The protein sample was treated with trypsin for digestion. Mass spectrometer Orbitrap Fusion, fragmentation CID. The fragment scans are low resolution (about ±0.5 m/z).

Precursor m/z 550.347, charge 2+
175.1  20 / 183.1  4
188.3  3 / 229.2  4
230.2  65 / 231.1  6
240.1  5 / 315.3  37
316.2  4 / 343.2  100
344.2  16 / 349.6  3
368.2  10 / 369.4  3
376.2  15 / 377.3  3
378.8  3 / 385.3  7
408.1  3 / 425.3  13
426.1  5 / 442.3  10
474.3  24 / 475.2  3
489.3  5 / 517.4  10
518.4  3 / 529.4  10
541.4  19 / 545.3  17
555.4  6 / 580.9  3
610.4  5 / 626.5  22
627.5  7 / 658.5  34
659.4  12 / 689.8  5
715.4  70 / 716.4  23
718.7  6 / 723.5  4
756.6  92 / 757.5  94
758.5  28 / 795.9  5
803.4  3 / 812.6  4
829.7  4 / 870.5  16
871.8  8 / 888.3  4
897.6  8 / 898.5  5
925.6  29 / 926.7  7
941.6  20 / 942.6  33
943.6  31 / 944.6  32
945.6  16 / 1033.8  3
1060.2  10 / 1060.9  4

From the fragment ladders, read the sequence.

Precursor at m/z 550.347 and 2+, hence neutral mass 1098.679 Da.

The y ions, taken from the C-terminus, build up from water plus a proton (19.018):
y1 175.1: +156.1 = R
y3 385.3: +210.2 = a gap that could be L/I + P
y4 442.3: +57.0 = G
y5 555.4: +113.1 = L/I
y6 626.5: +71.1 = A
y7 757.5: +131.0 = M
The whole peptide (MH+) lies 342.2 above the last y ion, matching L/I with the terminal +229.16

b series (read from the N-terminus; start 1.007, a proton):
b1 343.2: +342.2 = L/I with the terminal +229.16
b2 474.3: +131.1 = M
b3 545.3: +71.0 = A
b4 658.5: +113.2 = L/I
b5 715.4: +56.9 = G
b6 812.6: +97.2 = P
b7 925.6: +113.0 = L/I
(MH+ - H2O) less the final b ion: 156.1 = R

The match is [+229.1629]-LMALGPIR (calculated mass 1098.679 Da). The masses do not tell L from I, so that choice is not read from the ladders.

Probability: 0.99
Peak annotations: y1 175.1; y3 385.3; y4 442.3; y5 555.4; y6 626.5; y7 757.5; b1 343.2; b2 474.3; b3 545.3; b4 658.5; b5 715.4; b6 812.6; b7 925.6; y3-NH3 368.2; y4-NH3 425.3; a1 315.3; a3 517.4; a7 897.6; parent-H2O 2+ 541.4; y3-NH3 13C 369.4; y4-NH3 13C 426.1; b2 13C 475.2; y6 13C 627.5; b4 13C 659.4; b5 13C 716.4; y7 13C 758.5; b7 13C 926.7